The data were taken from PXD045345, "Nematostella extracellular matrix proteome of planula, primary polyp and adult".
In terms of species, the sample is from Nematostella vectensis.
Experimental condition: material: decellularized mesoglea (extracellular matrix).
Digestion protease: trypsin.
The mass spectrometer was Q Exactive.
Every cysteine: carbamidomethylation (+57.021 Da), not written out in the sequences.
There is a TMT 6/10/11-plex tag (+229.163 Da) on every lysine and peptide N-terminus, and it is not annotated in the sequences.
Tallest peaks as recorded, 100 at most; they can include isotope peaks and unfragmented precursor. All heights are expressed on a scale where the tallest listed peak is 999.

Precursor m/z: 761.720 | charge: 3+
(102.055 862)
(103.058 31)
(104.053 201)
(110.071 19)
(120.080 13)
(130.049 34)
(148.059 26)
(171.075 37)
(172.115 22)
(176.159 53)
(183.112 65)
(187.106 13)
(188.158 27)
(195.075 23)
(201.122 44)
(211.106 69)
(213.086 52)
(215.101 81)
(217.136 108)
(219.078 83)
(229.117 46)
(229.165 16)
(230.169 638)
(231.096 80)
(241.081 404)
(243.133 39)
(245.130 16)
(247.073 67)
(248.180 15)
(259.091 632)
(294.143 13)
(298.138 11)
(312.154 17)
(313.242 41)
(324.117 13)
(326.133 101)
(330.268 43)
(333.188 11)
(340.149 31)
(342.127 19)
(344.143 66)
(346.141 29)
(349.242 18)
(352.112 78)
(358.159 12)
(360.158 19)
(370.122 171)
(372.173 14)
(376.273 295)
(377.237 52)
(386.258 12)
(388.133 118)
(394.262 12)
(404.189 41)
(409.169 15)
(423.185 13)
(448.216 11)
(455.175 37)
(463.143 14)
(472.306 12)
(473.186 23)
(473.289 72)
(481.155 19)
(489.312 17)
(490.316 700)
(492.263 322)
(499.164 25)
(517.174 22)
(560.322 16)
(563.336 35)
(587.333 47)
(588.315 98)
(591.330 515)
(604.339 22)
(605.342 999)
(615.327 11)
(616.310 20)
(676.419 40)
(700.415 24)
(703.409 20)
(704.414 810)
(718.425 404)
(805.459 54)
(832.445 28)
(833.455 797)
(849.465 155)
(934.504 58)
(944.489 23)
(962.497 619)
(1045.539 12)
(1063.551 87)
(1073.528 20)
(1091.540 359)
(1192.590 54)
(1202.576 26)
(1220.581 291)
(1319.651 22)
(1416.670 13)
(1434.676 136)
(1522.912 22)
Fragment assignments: 376.273 -> y1, 490.316 -> y2, 605.342 -> y3, 718.425 -> y4, 849.465 -> y5, 1063.551 -> y7, 377.237 -> b1, 492.263 -> b2, 591.330 -> b3, 704.414 -> b4, 833.455 -> b5, 962.497 -> b6, 1091.540 -> b7, 1220.581 -> b8, 1319.651 -> b9, 1434.676 -> b10, 472.306 -> y2-18, 473.289 -> y2-17, 587.333 -> y3-18, 588.315 -> y3-17, 700.415 -> y4-18, 832.445 -> y5-17, 1045.539 -> y7-18, 944.489 -> b6-18, 1073.528 -> b7-18, 1202.576 -> b8-18, 1416.670 -> b10-18, 349.242 -> a1, 563.336 -> a3, 676.419 -> a4, 805.459 -> a5, 934.504 -> a6, 1192.590 -> a8, 187.106 -> int DV-28, 201.122 -> int EV-28, 211.106 -> int EV-18, 215.101 -> int DV, 217.136 -> int MI-28, 219.078 -> int DM-28, 229.117 -> int EV, 231.096 -> int EE-28, 241.081 -> int EE-18, 243.133 -> int IE, 245.130 -> int MI, 247.073 -> int DM, 259.091 -> int EE, 326.133 -> int EVD-18, 340.149 -> int EEV-18, 344.143 -> int EVD, 346.141 -> int VDM, 358.159 -> int EEV, 360.158 -> int DMI, 370.122 -> int EEE-18, 372.173 -> int IEE, 388.133 -> int EEE, 473.186 -> int EEVD, 517.174 -> int EEEE, 102.055 -> imm E, 104.053 -> imm M, 120.080 -> imm F, 230.169 -> whole tag, 103.058 -> imm E 13C
Candidate peptides:
* FDVIEEEEVDMIDNK [secure]
Modified residues: only the fixed ones; Explained intensity: 92%; Backbone bonds with an ion: 14 of 14; Taxon: Nematostella vectensis; Order not fixed by the main ion series: none